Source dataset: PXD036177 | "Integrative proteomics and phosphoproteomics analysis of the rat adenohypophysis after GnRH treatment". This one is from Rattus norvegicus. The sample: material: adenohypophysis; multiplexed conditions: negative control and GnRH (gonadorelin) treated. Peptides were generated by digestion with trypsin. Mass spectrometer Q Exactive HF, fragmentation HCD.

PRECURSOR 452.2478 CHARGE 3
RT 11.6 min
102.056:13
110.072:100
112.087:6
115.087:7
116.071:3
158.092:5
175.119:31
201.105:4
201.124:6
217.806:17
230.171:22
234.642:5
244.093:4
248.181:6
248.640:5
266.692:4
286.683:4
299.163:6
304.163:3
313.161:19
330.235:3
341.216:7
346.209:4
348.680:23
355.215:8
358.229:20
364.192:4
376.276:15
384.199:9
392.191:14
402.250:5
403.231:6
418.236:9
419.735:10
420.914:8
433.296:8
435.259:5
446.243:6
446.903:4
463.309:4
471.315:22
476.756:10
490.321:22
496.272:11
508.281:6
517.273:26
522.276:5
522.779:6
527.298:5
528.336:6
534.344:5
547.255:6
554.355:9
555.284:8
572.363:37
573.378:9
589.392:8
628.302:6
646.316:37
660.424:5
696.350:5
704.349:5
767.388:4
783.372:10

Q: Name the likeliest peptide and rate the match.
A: (tmt)-QLTHENVQ(deam)R (95%)

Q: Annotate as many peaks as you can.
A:
175.12 → y1
304.16 → y2
403.23 → y3
517.27 → y4
646.32 → y5
783.37 → y6
392.19 → y6²⁺
358.23 → b1
471.32 → b2
572.36 → b3
355.22 → b4²⁺
419.74 → b5²⁺
476.76 → b6²⁺
158.09 → y1-NH3
628.30 → y5-H2O
554.36 → b3-H2O
346.21 → b4-H2O²⁺
330.24 → a1
446.24 → precursor-H2O³⁺
244.09 → int. EN
102.06 → imm(E)
110.07 → imm(H)
112.09 → imm(R-NH3)
230.17 → intact tag

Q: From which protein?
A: Splicing factor 3a, subunit 3 (Sf3a3, Q4KLI7), residues 339 to 347 (not unique: other genes encoding it, 1).

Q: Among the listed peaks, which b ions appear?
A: b1, b2, b3, b4, b5 and b6.

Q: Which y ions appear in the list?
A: y1, y2, y3, y4, y5 and y6.

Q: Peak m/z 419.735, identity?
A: m/z 419.735 corresponds to b5²⁺, i.e. the first 5 residues (QLTHE), charge 2+.